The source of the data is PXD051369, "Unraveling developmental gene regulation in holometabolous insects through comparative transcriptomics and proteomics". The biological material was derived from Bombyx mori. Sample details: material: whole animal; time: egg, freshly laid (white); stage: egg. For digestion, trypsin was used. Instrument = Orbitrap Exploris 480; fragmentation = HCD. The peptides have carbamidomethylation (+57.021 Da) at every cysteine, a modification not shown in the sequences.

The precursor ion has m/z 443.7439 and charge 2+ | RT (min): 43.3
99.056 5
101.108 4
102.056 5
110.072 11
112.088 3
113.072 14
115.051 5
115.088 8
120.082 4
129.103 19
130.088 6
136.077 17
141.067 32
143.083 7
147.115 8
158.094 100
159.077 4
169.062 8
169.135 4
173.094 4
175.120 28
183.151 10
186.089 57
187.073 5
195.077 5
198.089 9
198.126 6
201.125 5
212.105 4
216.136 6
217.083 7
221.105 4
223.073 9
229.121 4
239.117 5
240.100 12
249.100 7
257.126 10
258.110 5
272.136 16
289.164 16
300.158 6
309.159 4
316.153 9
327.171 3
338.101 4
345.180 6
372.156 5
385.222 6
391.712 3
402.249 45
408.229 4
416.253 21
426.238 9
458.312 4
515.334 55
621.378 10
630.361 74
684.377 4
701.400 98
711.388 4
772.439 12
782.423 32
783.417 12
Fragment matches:
ion	m/z
immonium R-NH3	112.088
AA-CO internal	115.088
AA internal	143.083
a2+	158.094
AD-CO internal	159.077
b2-NH3+	169.062
y1+	175.120
b2+	186.089
AD internal	187.073
DI-CO internal	201.125
DI internal	229.121
b3-H2O+	239.117
b3-NH3+	240.100
b3+	257.126
AAD internal	258.110
y2-NH3+	272.136
y2+	289.164
ADI internal	300.158
b4+	372.156
y3-NH3+	385.222
y3+	402.249
y4+	515.334
y5+	630.361
y6-NH3+	684.377
y6+	701.400
y7+	772.439
Proposed sequence: NAADIINR, 99%
Molecular formula: C36H63N13O13 | Explained intensity: 64% | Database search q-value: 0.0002 | Stretches of unproven order: none